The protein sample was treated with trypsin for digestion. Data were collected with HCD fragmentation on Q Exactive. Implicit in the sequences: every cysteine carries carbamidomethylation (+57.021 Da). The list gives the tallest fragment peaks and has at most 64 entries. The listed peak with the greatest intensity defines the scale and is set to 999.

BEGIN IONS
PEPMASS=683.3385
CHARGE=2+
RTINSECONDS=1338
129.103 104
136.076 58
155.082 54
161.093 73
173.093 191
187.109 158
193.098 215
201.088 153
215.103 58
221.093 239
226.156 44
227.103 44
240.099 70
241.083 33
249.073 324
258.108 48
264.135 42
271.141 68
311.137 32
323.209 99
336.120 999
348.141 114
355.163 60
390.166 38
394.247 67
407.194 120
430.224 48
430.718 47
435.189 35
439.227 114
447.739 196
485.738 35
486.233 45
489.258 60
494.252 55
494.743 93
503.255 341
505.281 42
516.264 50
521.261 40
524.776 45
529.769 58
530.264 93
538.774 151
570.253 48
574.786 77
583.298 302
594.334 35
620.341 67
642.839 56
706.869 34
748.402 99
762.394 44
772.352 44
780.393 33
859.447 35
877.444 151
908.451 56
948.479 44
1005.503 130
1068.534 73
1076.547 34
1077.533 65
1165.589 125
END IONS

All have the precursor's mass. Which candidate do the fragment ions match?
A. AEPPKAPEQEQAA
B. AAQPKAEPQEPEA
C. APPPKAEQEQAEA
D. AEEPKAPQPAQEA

Candidate A.

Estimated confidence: confident
Annotated peaks: 583.298: y11 2+, 173.093: a2, 201.088: b2, 1165.589: y11, 530.264: b10-H2O 2+, 574.786: y11-NH3 2+, 161.093: y2, 1068.534: y10, 271.141: y3-H2O, 1077.533: b10, 772.352: y7, 948.479: b9, 505.281: b5-H2O, 594.334: b6